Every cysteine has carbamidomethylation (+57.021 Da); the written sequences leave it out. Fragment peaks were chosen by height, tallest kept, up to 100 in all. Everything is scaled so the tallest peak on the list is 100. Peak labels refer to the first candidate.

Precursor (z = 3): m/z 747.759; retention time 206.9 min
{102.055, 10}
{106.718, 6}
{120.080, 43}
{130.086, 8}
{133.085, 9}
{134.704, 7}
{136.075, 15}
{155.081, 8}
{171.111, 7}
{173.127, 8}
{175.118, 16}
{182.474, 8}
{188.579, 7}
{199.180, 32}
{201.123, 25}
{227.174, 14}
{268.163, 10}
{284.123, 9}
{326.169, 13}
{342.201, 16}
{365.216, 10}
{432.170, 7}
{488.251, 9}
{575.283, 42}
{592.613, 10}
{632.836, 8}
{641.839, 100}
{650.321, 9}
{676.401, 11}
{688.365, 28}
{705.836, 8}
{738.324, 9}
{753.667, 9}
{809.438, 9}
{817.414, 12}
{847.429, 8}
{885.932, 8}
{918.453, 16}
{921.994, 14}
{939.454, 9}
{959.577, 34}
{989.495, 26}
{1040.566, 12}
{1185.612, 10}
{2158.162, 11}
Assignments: [(641.839, "y12^2+"), (575.283, "y5"), (959.577, "b10"), (199.180, "a2"), (688.365, "y6"), (989.495, "y9"), (201.123, "internal LS"), (175.118, "y1"), (918.453, "y8"), (227.174, "b2"), (921.994, "y18-H2O^2+"), (817.414, "y7"), (268.163, "internal LGP"), (365.216, "internal LGPP"), (102.055, "E immonium"), (1185.612, "y11"), (488.251, "y4"), (632.836, "y12-H2O^2+"), (173.127, "internal LS-CO"), (155.081, "internal GP"), (171.111, "internal LG")]
Top hit: LLGPPPGLLTPPVATELSQNAR
Conf.: probable, 90%
Formula: C101H169N27O30; Theoretical neutral mass: 2240.2529 Da; Share of listed intensity explained: 63%; Bonds covered: 10 of 21; Source protein: Cell cycle and apoptosis regulator protein 2 (CCAR2, Q8N163); Protein positions: 26-47; Organism: Homo sapiens; Residues the ladder does not order: G3-T10, P12-V13, Q19-A21

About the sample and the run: The sample analysed here came from Homo sapiens. Sample conditions: material: colorectal tissue, microdissected cells (FFPE); clinical group: cancer. Peptides were fragmented with HCD.